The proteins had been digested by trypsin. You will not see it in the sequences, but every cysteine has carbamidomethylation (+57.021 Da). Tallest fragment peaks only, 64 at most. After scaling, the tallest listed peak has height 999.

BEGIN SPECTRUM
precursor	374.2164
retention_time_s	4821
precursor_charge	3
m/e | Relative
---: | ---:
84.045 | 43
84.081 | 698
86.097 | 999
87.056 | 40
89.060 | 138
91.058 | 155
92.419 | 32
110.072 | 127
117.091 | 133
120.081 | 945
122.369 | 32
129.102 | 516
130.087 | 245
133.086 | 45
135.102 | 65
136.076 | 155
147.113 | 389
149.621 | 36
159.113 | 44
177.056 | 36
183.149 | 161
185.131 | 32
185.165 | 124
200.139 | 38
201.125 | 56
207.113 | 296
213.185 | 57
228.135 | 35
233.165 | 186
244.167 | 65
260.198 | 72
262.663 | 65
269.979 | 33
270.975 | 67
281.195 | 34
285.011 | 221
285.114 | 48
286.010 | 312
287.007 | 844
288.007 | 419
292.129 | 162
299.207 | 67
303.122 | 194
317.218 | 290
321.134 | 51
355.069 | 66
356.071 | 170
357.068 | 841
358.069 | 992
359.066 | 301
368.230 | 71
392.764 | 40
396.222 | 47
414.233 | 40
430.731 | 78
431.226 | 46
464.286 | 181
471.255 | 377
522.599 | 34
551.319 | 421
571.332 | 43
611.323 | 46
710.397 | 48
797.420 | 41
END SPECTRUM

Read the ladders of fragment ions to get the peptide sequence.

Precursor m/z 374.2164, charge 3+, neutral mass 1119.627 Da.

y ions in order from the C-terminus, measured from water plus a proton (19.018):
y1 147.113: +128.095 = K
y2 260.198: +113.085 = L/I
y3 317.218: +57.020 = G
y4 464.286: +147.068 = F
y5 551.319: +87.033 = S
The last y ion falls 569.32 short of MH+, which corresponds to an open gap

b ladder (N-terminus first), start = proton (1.007):
b2 200.139: +199.132 = a gap that could be A + K
b3 299.207: +99.068 = V
b4 414.233: +115.026 = D
b5 471.255: +57.022 = G

Across the two ladders, b 471.255 to the complement of y 551.319: 99.07 = V

Together the steps give [199.132]VDGVSFGLK, with each open stretch written as its mass. Any L could be I.

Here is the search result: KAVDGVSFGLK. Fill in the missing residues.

- KA: calculated 199.132, observed 199.132
Whole peptide: calculated 1119.629 Da, measured 1119.627.

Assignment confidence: near certain
Peaks accounted for:
- 84.081: imm K-NH3
- 86.097: imm L/I
- 120.081: imm F
- 129.102: y(1)-H2O
- 130.087: y(1)-NH3
- 147.113: y(1)
- 159.113: y(3)++
- 200.139: b(2)
- 260.198: y(2)
- 281.195: b(3)-H2O
- 292.129: SFG internal
- 299.207: b(3)
- 317.218: y(3)
- 396.222: b(4)-H2O
- 414.233: b(4)
- 431.226: b(9)++
- 464.286: y(4)
- 471.255: b(5)
- 551.319: y(5)